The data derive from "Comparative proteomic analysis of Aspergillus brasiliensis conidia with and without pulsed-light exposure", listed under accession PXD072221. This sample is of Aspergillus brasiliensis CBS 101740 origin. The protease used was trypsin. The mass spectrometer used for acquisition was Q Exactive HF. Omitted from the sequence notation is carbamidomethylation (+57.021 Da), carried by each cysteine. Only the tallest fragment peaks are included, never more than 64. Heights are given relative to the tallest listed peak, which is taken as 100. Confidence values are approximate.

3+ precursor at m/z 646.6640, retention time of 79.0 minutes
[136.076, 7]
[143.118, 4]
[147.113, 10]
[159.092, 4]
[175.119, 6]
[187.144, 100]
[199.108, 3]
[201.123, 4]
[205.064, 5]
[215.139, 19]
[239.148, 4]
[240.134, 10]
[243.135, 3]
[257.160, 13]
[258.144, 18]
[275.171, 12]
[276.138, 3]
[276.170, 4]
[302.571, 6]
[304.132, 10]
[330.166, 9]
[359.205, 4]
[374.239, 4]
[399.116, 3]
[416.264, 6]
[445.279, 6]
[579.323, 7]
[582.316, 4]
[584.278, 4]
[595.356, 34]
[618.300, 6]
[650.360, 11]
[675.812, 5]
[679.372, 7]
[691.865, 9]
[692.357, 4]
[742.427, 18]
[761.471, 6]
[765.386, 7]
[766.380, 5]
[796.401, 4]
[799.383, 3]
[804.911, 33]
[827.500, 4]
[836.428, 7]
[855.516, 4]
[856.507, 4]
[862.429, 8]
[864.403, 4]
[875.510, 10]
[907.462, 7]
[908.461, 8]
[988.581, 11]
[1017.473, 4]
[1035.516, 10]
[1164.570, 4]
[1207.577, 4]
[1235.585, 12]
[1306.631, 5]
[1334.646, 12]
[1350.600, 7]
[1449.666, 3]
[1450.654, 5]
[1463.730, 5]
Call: TLDPEVRDWFSFAVQK
Estimated confidence: confident
Not ruled out: nothing close
PTMs: none | Intensity explained: 44% | Protein: 5-methyltetrahydropteroyltriglutamate--homocysteine S-methyltransferase (ASPBRDRAFT_31046, A0A1L9UI03) | Residues: 351-366 | Order taken from the database: T1-L2, P4-E5, V6-F10, S11-F12
Explained peaks: a2 (187.144); y13(2+) (804.911); b2 (215.139); y2-NH3 (258.144); y2-H2O (257.160); y2 (275.171); y1 (147.113); y11(2+) (691.865); b3 (330.166); y14(2+) (862.429); y6 (679.372); y4 (445.279); y3 (374.239); y13-NH3(2+) (796.401); immonium W (159.092)